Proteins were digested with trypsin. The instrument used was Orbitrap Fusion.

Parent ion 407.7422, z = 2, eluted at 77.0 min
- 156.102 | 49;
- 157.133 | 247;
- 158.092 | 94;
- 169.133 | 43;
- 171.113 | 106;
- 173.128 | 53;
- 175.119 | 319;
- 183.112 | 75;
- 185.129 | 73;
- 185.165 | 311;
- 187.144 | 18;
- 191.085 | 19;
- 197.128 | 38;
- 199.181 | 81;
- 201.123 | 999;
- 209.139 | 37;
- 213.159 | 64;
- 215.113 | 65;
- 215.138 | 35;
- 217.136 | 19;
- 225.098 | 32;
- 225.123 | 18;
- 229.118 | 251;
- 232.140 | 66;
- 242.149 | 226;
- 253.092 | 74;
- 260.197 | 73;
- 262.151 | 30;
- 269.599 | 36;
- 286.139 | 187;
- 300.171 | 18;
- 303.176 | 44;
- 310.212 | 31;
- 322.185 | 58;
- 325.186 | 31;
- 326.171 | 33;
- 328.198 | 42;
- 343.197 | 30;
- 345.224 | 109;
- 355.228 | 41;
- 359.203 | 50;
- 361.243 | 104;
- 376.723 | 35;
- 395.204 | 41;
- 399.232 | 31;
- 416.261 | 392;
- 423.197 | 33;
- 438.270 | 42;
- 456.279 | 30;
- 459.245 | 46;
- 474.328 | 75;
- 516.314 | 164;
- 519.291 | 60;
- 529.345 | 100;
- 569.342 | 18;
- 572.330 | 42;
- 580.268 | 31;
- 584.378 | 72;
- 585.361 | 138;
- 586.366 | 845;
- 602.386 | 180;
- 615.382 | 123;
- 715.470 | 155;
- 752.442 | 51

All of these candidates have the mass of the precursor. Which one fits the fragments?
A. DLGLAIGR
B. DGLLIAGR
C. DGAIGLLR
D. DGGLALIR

Candidate A: DLGLAIGR. A count of matched b and y ions gives 8 for A, 6 for B, 1 for C and 1 for D.

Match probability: 99%
Labelled peaks: 175.119 = y1, 232.140 = y2, 345.224 = y3, 416.261 = y4, 529.345 = y5, 586.366 = y6, 229.118 = b2, 286.139 = b3, 158.092 = y1-NH3, 215.113 = y2-NH3, 328.198 = y3-NH3, 569.342 = y6-NH3, 201.123 = a2, 399.232 = precursor-NH3++, 171.113 = LG internal
Probably mixed in: ALGIDHVVLER/3 at m/z 407.90, with 185.129 = b2, 242.149 = b3, 516.314 = y4, 615.382 = y5, 752.442 = y6